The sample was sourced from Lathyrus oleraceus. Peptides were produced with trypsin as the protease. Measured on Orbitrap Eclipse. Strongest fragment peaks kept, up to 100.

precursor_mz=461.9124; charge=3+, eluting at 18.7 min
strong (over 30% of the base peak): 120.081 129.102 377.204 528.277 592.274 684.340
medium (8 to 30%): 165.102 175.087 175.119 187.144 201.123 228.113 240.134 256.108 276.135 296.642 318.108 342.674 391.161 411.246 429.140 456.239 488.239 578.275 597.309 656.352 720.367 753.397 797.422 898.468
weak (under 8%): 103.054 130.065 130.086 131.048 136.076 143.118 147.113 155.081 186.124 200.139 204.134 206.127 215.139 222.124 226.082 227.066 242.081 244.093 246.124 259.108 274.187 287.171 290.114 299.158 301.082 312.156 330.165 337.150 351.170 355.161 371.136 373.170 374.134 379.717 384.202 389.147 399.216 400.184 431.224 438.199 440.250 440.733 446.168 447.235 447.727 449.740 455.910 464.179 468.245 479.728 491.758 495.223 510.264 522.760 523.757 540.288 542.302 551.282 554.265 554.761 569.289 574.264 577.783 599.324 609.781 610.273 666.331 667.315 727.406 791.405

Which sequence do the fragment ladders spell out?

The neutral mass calculated from the precursor m/z 461.9124 and charge 3+ is 1382.715 Da.

y ions in order from the C-terminus, measured from water plus a proton (19.018):
y1 175.119: +156.101 = R
y2 274.187: +99.068 = V
y3 411.246: +137.059 = H
y4 540.288: +129.042 = E
y5 597.309: +57.021 = G
y6 684.340: +87.031 = S
y7 797.422: +113.082 = L/I
y8 898.468: +101.046 = T
Delta mass, final y ion to intact peptide (MH+): 485.25 = a gap of unknown composition

Partial sequence: [485.25]TLSGEHVR. Any L could be I.

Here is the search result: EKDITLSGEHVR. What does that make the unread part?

485.25: EKDI, 485.249 by calculation
The peptide's calculated mass is 1382.715 Da.

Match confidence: 99%
Peak assignments:
175.12 → y1
206.13 → y3++
240.13 → b2-H2O
274.19 → y2
299.16 → y5++
312.16 → internal-DIT-H2O
330.17 → internal-DIT
342.67 → y6++
355.16 → b3-H2O
373.17 → b3
399.22 → y7++
411.25 → y3
440.73 → y8-H2O++
449.74 → y8++
455.91 → prec-H2O+++
456.24 → prec-NH3+++
468.25 → b4-H2O
540.29 → y4
569.29 → b5-H2O
597.31 → y5
666.33 → y6-H2O
667.32 → y6-NH3
684.34 → y6
797.42 → y7
898.47 → y8